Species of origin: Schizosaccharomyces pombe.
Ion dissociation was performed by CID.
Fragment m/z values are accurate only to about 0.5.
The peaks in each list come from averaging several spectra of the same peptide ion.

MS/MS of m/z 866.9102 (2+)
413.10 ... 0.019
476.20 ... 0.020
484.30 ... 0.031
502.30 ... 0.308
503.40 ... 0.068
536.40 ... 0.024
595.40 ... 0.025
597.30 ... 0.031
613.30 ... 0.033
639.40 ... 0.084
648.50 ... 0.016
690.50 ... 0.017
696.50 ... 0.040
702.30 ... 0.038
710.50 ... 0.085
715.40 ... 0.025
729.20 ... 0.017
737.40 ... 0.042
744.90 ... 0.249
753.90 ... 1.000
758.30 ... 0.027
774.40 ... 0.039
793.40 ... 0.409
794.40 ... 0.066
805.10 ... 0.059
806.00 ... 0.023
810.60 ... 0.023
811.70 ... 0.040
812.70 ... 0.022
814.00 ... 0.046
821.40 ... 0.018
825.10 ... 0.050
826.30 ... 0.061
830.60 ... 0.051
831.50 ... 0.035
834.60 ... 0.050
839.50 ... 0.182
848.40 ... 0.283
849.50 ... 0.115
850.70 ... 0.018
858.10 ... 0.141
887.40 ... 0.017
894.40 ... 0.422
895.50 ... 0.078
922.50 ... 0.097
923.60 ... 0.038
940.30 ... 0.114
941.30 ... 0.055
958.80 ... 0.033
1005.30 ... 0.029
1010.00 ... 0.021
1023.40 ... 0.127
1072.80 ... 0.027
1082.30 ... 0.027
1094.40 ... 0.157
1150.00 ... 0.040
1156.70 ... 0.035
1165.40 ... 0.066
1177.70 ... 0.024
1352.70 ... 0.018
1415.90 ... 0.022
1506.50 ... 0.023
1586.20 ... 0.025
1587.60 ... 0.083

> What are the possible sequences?
ILPDEAAETPC(+57.02)EM(+15.99)IK (very strong, 99%)

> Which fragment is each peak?
y(4) 536.40
y(6) 793.40
y(7) 894.40
y(8) 1023.40
y(9) 1094.40
y(10) 1165.40
y(13) 1506.50
y(13)²⁺ 753.90
y(14)²⁺ 810.60
b(6) 639.40
b(7) 710.50
b(8) 839.50
b(9) 940.30
y(8)-H2O 1005.30
y(13)-H2O²⁺ 744.90
b(8)-H2O 821.40
b(9)-H2O 922.50
prec-H2O²⁺ 858.10
y(6)+i 794.40
y(7)+i 895.50
b(9)-H2O+i 923.60
b(9)+i 941.30

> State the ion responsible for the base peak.
The peak at m/z 753.90 comes from y(13)²⁺, that is, the last 13 residues (PDEAAETPCEMIK), charge 2+.

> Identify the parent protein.
Probable 2-dehydropantoate 2-reductase (SPBPB2B2.09c, Q9HDU6), residues 174 to 188.

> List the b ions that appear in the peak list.
b6, b7, b8 and b9.

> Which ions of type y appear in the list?
y4, y6, y7, y8, y9, y10, y13 and y14.